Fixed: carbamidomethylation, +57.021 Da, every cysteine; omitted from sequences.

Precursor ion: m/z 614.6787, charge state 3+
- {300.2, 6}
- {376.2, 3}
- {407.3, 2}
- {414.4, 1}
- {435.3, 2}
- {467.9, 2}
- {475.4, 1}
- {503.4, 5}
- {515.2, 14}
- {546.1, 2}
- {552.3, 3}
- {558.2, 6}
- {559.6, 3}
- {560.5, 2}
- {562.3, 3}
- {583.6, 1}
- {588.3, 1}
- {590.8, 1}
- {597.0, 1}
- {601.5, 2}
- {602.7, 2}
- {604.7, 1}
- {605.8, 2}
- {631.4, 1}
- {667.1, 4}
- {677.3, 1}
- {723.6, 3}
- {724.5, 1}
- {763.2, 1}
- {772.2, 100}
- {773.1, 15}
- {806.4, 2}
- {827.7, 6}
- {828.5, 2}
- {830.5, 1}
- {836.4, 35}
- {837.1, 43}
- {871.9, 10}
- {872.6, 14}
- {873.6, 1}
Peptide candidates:
#1 VAEPLITLAKEDSVSNR	99%
Mods: none
Formula: C79H136N22O28
Theoretical neutral mass: 1840.9894 Da
Precursor mass error: +13.5 ppm
Share of listed intensity explained: 61%
Bonds covered: 10 of 16
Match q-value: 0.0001
Measured neutral mass: 1841.014 Da
Explained peaks: 376.2 y3 +SNR; 562.3 y5 +SV; 806.4 y7 +ED; 467.9 y8++ +K; 503.4 y9++ +A; 667.1 y12++ +ITL; 723.6 y13++ +L; 772.2 y14++ +P; 515.2 y14+++; 836.4 y15++ +E; 871.9 y16++ +A; 300.2 b3 +VAE

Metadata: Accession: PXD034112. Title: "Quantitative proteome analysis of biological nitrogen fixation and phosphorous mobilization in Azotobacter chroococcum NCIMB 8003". Label-free quantitative proteomics of the free-living diazotroph Azotobacter chroococcum grown under nitrogen-fixing (diazotrophic) and/or phosphorus-mobilizing conditions. Cells were sampled at matched growth and consumption rates to compare proteome changes between conditions. The dataset was later reanalysed to test how statistical methods affect functional enrichment. Recorded for this sample: organism: Azotobacter chroococcum; strain: NCIMB 8003; material: cells. Cleavage enzyme: trypsin. Which instrument and fragmentation? Orbitrap Fusion and CID. Fragment tolerance: 0.5 m/z.